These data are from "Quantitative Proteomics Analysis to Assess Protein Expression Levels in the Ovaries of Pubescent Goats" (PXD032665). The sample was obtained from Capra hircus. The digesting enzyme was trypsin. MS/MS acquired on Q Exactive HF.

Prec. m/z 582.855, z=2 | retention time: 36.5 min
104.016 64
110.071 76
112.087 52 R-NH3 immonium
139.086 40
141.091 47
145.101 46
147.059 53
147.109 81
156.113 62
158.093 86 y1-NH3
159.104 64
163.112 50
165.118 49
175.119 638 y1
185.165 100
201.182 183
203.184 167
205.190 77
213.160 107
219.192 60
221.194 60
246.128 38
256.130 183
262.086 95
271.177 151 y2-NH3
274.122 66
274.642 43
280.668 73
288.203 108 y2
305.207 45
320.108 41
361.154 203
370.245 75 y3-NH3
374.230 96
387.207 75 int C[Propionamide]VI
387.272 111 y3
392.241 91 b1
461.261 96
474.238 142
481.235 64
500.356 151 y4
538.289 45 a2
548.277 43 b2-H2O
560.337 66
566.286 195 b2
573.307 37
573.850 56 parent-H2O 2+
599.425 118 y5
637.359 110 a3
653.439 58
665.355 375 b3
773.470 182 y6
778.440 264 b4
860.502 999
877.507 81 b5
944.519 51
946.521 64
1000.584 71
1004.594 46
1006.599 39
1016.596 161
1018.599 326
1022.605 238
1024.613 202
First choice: [iTRAQ8plex]-SC[Propionamide]VIVIR (leaning); [iTRAQ8plex]-SC[Propionamide]VIVLR (doubtful)